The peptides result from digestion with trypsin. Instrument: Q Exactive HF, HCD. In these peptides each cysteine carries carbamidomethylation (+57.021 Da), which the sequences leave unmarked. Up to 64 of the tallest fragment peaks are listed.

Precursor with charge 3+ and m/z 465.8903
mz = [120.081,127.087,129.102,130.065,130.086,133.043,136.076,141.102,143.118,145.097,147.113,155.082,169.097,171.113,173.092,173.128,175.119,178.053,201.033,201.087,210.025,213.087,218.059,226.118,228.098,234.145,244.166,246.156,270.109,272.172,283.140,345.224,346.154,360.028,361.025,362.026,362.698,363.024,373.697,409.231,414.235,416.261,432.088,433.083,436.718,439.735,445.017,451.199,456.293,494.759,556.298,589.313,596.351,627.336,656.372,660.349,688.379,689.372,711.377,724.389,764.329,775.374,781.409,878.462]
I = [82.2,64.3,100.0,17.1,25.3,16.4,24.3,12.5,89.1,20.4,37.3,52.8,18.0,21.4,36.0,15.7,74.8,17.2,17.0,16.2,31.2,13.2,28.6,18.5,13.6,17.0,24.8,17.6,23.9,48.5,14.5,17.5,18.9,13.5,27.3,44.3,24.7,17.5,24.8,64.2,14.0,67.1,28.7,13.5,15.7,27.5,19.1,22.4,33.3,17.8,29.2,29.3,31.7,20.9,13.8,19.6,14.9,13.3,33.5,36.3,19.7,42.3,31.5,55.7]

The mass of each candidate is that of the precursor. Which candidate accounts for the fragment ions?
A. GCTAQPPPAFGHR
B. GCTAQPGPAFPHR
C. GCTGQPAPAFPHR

Choose B, GCTAQPGPAFPHR. Per candidate, the matched b and y ions number 5 for A, 10 for B and 7 for C.

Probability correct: 99%
Marked peaks: 120.081 = Imm-F; 133.043 = Imm-C(cam); 175.119 = y1; 218.059 = b2; 226.118 = int(GPA); 283.140 = int(QPG); 362.698 = y6^2; 409.231 = y3; 439.735 = y8^2; 556.298 = y4; 627.336 = y5; 724.389 = y6; 781.409 = y7; 878.462 = y8